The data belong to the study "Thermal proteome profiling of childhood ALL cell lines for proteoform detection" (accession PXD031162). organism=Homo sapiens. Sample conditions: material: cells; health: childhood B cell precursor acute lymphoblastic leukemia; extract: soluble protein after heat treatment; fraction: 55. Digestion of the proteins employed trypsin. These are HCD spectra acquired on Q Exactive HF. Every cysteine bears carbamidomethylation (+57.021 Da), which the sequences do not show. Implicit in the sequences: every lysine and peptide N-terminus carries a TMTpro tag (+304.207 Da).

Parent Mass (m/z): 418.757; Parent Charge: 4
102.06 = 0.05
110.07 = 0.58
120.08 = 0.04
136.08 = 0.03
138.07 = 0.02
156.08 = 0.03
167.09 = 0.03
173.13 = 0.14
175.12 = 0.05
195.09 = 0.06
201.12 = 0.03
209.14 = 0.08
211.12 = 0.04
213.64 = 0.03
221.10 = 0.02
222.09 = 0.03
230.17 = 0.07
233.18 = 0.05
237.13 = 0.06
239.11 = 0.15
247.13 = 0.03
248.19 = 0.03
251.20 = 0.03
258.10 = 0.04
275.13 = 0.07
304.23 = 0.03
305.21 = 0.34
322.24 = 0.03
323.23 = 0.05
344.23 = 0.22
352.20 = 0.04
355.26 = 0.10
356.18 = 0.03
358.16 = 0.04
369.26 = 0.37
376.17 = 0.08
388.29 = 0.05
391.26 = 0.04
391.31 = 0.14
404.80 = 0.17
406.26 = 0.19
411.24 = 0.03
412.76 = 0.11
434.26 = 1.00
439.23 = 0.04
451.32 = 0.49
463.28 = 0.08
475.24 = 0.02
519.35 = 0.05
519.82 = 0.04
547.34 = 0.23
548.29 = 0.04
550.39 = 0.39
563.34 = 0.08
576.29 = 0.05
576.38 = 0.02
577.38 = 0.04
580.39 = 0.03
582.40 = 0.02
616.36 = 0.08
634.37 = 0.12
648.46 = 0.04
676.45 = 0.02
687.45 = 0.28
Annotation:
- y1 +K, 451.32
- y2 +V, 550.39
- y3 +H, 687.45
- y3++, 344.23
- y4++ +H, 412.76
- y5++ +T, 463.28
- y6++ +I, 519.82
- y7++ +S, 563.34
- b1 +E, 434.26
- b2 +I, 547.34
- b3 +S, 634.37
- b3-H2O, 616.36
- a1, 406.26
- a2, 519.35
- internal IS-CO, 173.13
- internal IS, 201.12
- internal HV-CO, 209.14
- internal TH-CO, 211.12
- internal TH-H2O, 221.10
- internal HV, 237.13
- internal TH, 239.11
- internal HH-CO, 247.13
- internal HH, 275.13
- internal ITH, 352.20
- internal THH-H2O, 358.16
- internal THH, 376.17
- internal SITH, 439.23
- internal THHV, 475.24
- imm E, 102.06
- imm H, 110.07
- intact tag, 305.21
Possible sequences:
- EISITHHVK - secure
Modified residues: only the fixed ones | Formula: C63[13C]14H128N16[15N]4O20 | Calculated mass: 1670.9965 Da | From protein: Ribosomal protein S6 kinase alpha-1 (RPS6KA1, Q15418) | Species: Homo sapiens | Precursor neutral mass: 1670.999 Da